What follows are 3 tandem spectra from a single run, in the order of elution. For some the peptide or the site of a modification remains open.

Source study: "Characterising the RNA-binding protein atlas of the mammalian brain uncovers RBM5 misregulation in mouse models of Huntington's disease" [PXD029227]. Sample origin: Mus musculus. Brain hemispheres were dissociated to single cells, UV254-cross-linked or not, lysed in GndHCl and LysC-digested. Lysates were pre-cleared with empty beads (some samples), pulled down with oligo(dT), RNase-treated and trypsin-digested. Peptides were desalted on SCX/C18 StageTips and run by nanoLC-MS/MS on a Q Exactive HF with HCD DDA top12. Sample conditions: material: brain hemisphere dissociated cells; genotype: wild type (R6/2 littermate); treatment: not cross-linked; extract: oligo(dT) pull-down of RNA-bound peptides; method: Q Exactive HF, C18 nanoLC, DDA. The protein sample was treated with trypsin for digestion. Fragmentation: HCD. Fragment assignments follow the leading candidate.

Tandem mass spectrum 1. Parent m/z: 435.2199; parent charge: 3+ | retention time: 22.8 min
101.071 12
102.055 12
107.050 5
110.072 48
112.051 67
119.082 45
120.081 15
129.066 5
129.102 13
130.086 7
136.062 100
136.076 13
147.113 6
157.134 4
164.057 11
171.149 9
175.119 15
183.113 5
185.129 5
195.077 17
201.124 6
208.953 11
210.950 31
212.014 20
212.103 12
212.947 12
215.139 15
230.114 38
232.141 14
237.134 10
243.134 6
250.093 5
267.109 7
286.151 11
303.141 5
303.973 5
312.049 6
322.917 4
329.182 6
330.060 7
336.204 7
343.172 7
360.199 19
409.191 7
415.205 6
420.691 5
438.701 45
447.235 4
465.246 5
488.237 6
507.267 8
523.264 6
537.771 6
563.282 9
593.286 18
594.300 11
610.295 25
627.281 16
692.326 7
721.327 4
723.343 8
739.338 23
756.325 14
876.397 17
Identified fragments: no ion series assigned
Ranking: no reliable match

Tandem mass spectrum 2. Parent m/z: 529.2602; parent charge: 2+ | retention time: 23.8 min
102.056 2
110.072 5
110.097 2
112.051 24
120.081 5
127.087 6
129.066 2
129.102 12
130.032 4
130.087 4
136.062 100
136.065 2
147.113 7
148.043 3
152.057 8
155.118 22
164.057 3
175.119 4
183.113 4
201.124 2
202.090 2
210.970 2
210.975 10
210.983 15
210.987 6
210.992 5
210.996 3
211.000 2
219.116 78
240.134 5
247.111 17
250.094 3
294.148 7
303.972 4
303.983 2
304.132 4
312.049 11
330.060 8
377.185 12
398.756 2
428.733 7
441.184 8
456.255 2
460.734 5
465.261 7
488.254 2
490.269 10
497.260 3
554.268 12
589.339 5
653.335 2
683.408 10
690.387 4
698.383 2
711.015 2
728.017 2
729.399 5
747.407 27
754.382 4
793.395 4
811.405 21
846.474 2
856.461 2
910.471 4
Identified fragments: 129.102 y1-H2O; 130.087 y1-NH3; 147.113 y1; 183.113 b2-CH4SO; 219.116 a2; 240.134 b3-CH4SO; 247.111 b2; 304.132 b3; 441.184 y3; 497.260 precursor-CH4SO^2+; 554.268 y4; 653.335 y5; 754.382 y6; 793.395 y7-H2O; 811.405 y7; 910.471 y8
Ranking:
1) M(ox)VGTVIMM(diox)K [45%]
2) M(ox)VGTVIM(diox)MK [45%]
The doubt is over which residue is modified.
Protein match: Visinin-like protein 1 (Vsnl1, P62761)

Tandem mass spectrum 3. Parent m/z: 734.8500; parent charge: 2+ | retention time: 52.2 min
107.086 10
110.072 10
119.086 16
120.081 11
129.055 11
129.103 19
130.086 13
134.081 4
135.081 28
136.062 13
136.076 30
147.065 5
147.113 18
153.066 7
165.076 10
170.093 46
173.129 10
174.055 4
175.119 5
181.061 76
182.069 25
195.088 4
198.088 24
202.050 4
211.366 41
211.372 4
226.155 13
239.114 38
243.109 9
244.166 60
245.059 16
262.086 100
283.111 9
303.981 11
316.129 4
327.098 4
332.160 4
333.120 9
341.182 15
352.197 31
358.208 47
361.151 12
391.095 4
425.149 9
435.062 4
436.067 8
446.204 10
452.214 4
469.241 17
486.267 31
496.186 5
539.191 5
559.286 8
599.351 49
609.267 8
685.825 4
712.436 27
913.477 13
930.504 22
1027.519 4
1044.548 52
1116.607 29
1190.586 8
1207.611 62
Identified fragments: 129.103 y1-H2O; 130.086 y1-NH3; 136.076 Y immonium; 147.113 y1; 198.088 b2-CH4SO; 226.155 y2-H2O; 243.109 QN internal; 244.166 y2; 245.059 b2-NH3; 262.086 b2; 332.160 W(diox)L internal; 333.120 NW(diox) internal; 341.182 y3-NH3; 358.208 y3; 361.151 b3-CH4SO; 425.149 b3; 446.204 NW(diox)L internal; 469.241 y4-NH3; 486.267 y4; 496.186 YNW(diox) internal; 539.191 b4; 559.286 NW(diox)LL internal; 599.351 y5; 609.267 YNW(diox)L internal; 712.436 y6; 913.477 y7-NH3; 930.504 y7; 1027.519 y8-NH3; 1044.548 y8; 1190.586 y9-NH3; 1207.611 y9
Ranking:
1) NM(ox)YNW(diox)LLQNPK [90%]
Chemical formula: C65H97N17O20S; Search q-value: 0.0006; Protein match: Auxilin (Dnajc6, Q80TZ3)